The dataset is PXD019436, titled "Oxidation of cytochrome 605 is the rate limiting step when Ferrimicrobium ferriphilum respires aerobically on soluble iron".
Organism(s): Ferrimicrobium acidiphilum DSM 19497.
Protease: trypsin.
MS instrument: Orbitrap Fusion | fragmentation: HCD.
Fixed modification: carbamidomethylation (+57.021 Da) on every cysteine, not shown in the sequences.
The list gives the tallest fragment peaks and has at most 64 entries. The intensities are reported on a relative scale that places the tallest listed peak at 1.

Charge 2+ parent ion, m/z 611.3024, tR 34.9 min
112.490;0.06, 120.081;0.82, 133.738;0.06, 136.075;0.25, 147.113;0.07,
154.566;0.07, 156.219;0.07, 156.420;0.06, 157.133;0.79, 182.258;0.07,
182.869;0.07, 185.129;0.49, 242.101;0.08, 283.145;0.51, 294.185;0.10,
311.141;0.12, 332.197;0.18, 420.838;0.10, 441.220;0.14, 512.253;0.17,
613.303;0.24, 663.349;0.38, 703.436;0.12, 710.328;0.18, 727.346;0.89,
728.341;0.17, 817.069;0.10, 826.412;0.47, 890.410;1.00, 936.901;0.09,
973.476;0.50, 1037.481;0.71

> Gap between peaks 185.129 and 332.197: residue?
With a residue mass of 147.068, phenylalanine (F) matches the gap of 147.068.

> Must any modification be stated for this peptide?
Yes, report oxidation on M8.

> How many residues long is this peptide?
The peptide has 10 residues.

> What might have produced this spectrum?
ALFYNTAM(+15.99)FK
Posterior probability: 99%
Close rivals: none close

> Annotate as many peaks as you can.
y1 +K = 147.113 | y2 +F = 294.185 | y3 +M(+15.99) = 441.220 | y4 +A = 512.253 | y5 +T = 613.303 | y6 +N = 727.346 | y7 +Y = 890.410 | y8 +F = 1037.481 | b2 +AL = 185.129 | b3 +F = 332.197 | y6-CH4SO = 663.349 | y6-NH3 = 710.328 | y7-CH4SO = 826.412 | y8-CH4SO = 973.476 | a2 = 157.133 | internal-FY-CO = 283.145 | internal-FY = 311.141 | imm(F) = 120.081 | imm(Y) = 136.075

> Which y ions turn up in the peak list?
y1, y2, y3, y4, y5, y6, y7 and y8.

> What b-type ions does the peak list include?
b2 and b3.